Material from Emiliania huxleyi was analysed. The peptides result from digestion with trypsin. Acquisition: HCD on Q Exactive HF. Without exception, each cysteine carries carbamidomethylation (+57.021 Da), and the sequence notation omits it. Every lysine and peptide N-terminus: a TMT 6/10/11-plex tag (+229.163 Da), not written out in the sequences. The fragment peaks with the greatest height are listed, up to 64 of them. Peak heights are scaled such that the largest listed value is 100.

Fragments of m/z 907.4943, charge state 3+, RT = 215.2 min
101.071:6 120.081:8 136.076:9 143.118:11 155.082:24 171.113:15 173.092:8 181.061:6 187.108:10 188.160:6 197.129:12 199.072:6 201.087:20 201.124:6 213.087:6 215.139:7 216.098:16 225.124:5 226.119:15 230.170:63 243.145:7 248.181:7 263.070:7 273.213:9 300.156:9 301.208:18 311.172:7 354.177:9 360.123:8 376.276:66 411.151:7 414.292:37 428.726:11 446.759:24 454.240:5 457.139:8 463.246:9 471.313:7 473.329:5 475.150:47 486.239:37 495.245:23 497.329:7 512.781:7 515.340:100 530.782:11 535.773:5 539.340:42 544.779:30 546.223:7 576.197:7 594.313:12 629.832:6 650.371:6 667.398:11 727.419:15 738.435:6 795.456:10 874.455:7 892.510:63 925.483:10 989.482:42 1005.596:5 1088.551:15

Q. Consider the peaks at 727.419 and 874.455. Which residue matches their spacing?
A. The gap equals 147.036 and corresponds to methionine (M) with oxidation, which has a residue mass of 147.035.

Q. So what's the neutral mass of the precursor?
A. With 1.00728 as the proton mass, (m/z − 1.00728) × 3 = 2719.461 Da.

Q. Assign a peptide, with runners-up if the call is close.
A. ALTPDM[+15.9949]DVVAEISQLPGAQYK
Confidence: high

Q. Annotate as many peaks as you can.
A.
| m/z | ion |
|---|---|
| 101.07 | imm. Q |
| 136.08 | imm. Y |
| 143.12 | int. VA-CO |
| 155.08 | int. PG |
| 171.11 | int. VA |
| 173.09 | int. AE-CO |
| 197.13 | int. LT-H2O |
| 201.09 | int. AE |
| 201.12 | int. IS |
| 213.09 | int. PD |
| 215.14 | int. LT |
| 216.10 | int. SQ |
| 226.12 | int. PGA |
| 230.17 | whole tag |
| 263.07 | int. DM[+15.9949] |
| 273.21 | a1 |
| 300.16 | int. VAE |
| 301.21 | b1 |
| 354.18 | int. PGAQ |
| 360.12 | int. PDM[+15.9949] |
| 376.28 | y1 |
| 414.29 | b2 |
| 446.76 | y6²⁺ |
| 475.15 | int. PDM[+15.9949]D |
| 497.33 | b3-H2O |
| 515.34 | b3 |
| 539.34 | y2 |
| 650.37 | y3-NH3 |
| 667.40 | y3 |
| 727.42 | b5 |
| 738.44 | y4 |
| 795.46 | y5 |
| 874.46 | b6 |
| 892.51 | y6 |
| 925.48 | b7-CH4SO |
| 989.48 | b7 |
| 1005.60 | y7 |
| 1088.55 | b8 |

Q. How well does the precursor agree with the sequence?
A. A theoretical m/z of 907.4909 puts the error at +3.8 ppm.

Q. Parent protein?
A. Acetyl-CoA carboxylase (EHUX00137_LOCUS42096, A0A7S3X210), residues 1043 to 1063; the same sequence is also encoded elsewhere (other genes: 1).